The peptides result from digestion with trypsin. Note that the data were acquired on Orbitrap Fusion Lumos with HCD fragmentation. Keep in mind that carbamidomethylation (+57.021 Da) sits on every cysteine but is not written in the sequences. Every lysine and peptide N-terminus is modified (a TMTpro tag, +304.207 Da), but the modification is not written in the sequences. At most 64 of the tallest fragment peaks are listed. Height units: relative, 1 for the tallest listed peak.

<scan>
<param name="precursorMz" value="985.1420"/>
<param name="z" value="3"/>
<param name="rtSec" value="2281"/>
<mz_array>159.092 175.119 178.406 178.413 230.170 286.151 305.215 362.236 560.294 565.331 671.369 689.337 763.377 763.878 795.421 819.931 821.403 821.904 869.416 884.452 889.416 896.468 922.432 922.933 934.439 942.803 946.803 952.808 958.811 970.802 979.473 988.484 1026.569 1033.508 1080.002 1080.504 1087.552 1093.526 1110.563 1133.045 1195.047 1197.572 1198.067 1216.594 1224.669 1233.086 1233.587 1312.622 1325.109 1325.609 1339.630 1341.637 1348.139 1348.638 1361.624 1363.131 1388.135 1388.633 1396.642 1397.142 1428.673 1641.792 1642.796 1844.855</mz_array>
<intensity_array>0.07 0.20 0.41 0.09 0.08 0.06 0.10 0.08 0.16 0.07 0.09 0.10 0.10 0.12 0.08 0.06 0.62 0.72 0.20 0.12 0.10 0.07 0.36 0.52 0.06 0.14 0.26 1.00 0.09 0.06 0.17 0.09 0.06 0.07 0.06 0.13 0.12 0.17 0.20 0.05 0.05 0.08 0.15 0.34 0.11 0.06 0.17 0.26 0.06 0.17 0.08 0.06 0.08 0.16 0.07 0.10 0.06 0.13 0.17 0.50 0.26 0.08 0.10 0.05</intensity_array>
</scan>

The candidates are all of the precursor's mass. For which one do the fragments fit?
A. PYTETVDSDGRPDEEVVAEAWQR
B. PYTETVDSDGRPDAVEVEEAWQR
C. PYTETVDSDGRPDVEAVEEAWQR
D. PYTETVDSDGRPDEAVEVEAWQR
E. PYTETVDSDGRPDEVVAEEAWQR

Answer: E
Match counts for b and y ions: 21 for A, 20 for B, 21 for C, 21 for D and 23 for E.

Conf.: 99%
Fragment annotation:
159.092	W immonium
175.119	y1
286.151	y2-NH3
305.215	tag ion
560.294	y4
565.331	b2
689.337	y5
763.377	b11++
763.878	b11++ isotope
795.421	b4
821.403	y14++
821.904	y14++ isotope
869.416	b13++
889.416	y7
896.468	b5
922.432	y16++
922.933	y16++ isotope
979.473	p-NH3+++
988.484	y8
1080.002	y19++
1080.504	y19++ isotope
1087.552	y9
1110.563	b7
1133.045	b18++
1195.047	y21++
1197.572	b19++
1198.067	b19++ isotope
1216.594	y10
1233.086	b20++
1233.587	b20++ isotope
1312.622	b9
1428.673	y12
1641.792	y14
1642.796	y14 isotope